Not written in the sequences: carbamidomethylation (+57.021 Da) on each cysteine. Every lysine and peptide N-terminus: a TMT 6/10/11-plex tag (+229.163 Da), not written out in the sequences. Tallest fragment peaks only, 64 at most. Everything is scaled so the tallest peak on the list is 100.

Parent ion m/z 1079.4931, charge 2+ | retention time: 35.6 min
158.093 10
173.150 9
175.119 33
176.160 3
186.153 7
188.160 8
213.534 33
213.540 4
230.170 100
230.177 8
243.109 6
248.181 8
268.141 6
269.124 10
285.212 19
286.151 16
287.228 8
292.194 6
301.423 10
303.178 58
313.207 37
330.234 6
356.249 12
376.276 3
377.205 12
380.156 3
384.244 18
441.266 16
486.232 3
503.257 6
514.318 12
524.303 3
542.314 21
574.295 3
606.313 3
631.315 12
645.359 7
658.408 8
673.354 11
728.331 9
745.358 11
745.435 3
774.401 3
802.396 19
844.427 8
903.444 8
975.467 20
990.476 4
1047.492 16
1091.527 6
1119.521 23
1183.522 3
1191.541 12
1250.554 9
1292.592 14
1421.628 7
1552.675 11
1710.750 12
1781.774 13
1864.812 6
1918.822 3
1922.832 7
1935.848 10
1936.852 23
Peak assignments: 230.170 is cleaved tag; 303.178 is y2; 175.119 is y1; 1119.521 is b9-CH4SO; 542.314 is b4-CH4SO; 975.467 is y9; 802.396 is b6-CH4SO; 384.244 is b2-CH4SO; 441.266 is b3-CH4SO; 286.151 is y2-NH3; 1047.492 is precursor-CH4SO^2; 1292.592 is y12; 1781.774 is y17; 377.205 is b1; 631.315 is y6; 1191.541 is y11; 1710.750 is y16; 1552.675 is y14; 745.358 is y7; 673.354 is b5-CH4SO; 158.093 is y1-NH3; 1250.554 is b10-CH4SO; 728.331 is y7-NH3; 844.427 is y8; 903.444 is b7-CH4SO; 1421.628 is y13; 243.109 is NGA internal; 503.257 is y4; 990.476 is b8-CH4SO; 574.295 is y5; 486.232 is y4-NH3; 1183.522 is b9; 606.313 is b4
Leading candidate: M[+15.9949]AGTMETSEMVNGAAEQR [high]
Molecular formula: C82[13C]4H145N24[15N]O33S3; Calculated monoisotopic mass: 2156.9703 Da; Mass error: +0.6 ppm; From protein: Spectrin beta chain, non-erythrocytic 1 (Sptbn1, Q62261); Protein positions: 2140-2157; Observed mass: 2156.972 Da; Order not fixed by the main ion series: G3-T4, S8-E9, A15-E16

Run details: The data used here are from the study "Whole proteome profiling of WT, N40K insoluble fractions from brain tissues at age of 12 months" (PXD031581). Sampled organism(s): Mus musculus. Conditions of this sample: run type: fraction series; material: hippocampus; time: 12 months of age; extract: RIPA-insoluble fraction (8 M urea, 2% SDS); tmt mix: wild type and N40K transgenic; fraction: 32. Enzymatic digestion was performed using trypsin. Acquisition: HCD on Q Exactive HF.